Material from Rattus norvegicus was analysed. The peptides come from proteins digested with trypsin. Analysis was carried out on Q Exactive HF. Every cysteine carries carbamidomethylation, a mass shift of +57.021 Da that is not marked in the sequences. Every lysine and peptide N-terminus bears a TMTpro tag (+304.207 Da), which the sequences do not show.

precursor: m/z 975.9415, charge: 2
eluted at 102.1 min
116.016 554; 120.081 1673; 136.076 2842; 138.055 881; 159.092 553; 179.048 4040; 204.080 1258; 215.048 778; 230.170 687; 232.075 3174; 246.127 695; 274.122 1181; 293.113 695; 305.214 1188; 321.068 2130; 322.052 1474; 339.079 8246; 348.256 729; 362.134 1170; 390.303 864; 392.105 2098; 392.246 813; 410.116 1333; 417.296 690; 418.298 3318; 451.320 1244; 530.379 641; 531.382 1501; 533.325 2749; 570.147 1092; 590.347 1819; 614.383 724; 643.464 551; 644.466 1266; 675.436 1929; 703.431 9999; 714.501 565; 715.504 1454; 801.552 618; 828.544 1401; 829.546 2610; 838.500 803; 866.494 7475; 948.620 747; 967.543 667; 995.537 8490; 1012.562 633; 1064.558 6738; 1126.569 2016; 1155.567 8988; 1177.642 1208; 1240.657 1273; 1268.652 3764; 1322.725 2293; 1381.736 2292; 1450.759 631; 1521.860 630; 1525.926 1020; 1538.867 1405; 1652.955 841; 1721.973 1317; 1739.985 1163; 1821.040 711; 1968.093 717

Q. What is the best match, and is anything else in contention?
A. LDGLYECILCACC, probability 0.99

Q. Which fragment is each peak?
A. [(136.08, "immonium Y"), (179.05, "y1"), (204.08, "CA-CO internal"), (232.08, "CA internal"), (246.13, "CI-CO internal"), (274.12, "CI internal"), (293.11, "YE internal"), (305.21, "tag ion"), (321.07, "y2-H2O"), (339.08, "y2"), (390.30, "a1"), (392.11, "y3-H2O"), (410.12, "y3"), (418.30, "b1"), (533.33, "b2"), (570.15, "y4"), (590.35, "b3"), (675.44, "a4"), (703.43, "b4"), (838.50, "a5"), (866.49, "b5"), (967.54, "a6"), (995.54, "b6"), (1155.57, "b7"), (1240.66, "a8"), (1268.65, "b8"), (1381.74, "b9")]

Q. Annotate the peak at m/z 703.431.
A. m/z 703.431, ion b4, the first 4 residues (LDGL), charge 1+.

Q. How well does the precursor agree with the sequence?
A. The calculated m/z comes out at 975.9413, for an error of +0.2 ppm.

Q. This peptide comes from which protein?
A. Succinate dehydrogenase [ubiquinone] iron-sulfur subunit, mitochondrial (Sdhb, P21913), residues 182 to 194 (not unique: other genes encoding it, 1).